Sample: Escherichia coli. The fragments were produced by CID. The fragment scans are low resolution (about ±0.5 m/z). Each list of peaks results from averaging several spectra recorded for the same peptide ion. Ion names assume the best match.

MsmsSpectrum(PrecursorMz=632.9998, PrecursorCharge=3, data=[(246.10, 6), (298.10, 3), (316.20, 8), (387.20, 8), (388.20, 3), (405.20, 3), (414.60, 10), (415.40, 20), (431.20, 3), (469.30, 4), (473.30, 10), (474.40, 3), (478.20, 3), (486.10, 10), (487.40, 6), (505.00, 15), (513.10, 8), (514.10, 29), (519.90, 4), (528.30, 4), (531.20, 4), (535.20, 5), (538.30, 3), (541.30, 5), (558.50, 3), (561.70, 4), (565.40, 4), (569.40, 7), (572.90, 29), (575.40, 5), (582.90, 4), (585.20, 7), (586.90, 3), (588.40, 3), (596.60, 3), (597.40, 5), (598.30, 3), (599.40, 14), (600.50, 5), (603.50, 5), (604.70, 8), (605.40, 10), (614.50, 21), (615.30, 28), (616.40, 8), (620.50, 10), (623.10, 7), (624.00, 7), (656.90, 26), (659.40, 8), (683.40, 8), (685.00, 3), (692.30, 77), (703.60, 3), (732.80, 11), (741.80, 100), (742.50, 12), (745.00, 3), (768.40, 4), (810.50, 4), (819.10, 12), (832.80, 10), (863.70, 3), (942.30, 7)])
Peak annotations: 298.10 [b3-H2O] | 316.20 [b3] | 387.20 [a4] | 414.60 [y9++] | 415.40 [b4] | 473.30 [y5] | 474.40 [y5 13C] | 514.10 [b5] | 585.20 [b6] | 599.40 [y12++] | 656.90 [y13++] | 659.40 [y7] | 683.40 [y14-H2O++ or b7-NH3] | 692.30 [y14++] | 741.80 [y15++]
Best hit: C(+39.99)TAVVADVRDPASVAAAIK - 0.99
Theoretical neutral mass: 1895.9775 Da; Matched intensity: 49%; Backbone bonds with an ion: 8 of 18; Source protein: Oxidoreductase UcpA (ucpA, P37440); Position in protein: 56-74; Order not fixed by the main ion series: C1-A3, V8-D10, P11-A12, S13-V14, A15-K19